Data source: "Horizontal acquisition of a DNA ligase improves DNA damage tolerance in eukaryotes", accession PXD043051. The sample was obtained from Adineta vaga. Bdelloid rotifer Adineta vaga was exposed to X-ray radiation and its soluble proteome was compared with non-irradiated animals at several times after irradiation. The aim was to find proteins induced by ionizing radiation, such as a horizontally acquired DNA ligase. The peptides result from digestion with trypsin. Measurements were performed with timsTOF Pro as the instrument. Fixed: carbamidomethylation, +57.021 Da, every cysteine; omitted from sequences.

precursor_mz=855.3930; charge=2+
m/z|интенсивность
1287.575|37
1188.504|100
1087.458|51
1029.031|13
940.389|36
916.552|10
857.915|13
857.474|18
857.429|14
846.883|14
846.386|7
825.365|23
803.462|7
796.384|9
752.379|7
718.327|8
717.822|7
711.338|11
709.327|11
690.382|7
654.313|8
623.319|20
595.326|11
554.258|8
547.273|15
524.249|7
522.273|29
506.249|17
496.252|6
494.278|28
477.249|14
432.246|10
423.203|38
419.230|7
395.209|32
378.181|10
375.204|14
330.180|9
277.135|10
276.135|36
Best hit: GFAFVTFDDYDAVDK (prob. 99%)
Calculated mass: 1708.7621 Da | Mass error: +5.5 ppm | Bond coverage: 8 of 14 | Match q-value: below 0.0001
Identified fragments: 276.135 = b3, 395.209 = a4, 419.230 = AFVT internal, 423.203 = b4, 432.246 = y4, 494.278 = a5, 522.273 = b5, 547.273 = y5, 595.326 = a6, 623.319 = b6, 717.822 = y12++, 718.327 = y12++ M+1, 752.379 = b7-H2O, 825.365 = y7, 846.386 = parent-H2O++, 846.883 = parent-NH3++, 940.389 = y8, 1087.458 = y9, 1188.504 = y10, 1287.575 = y11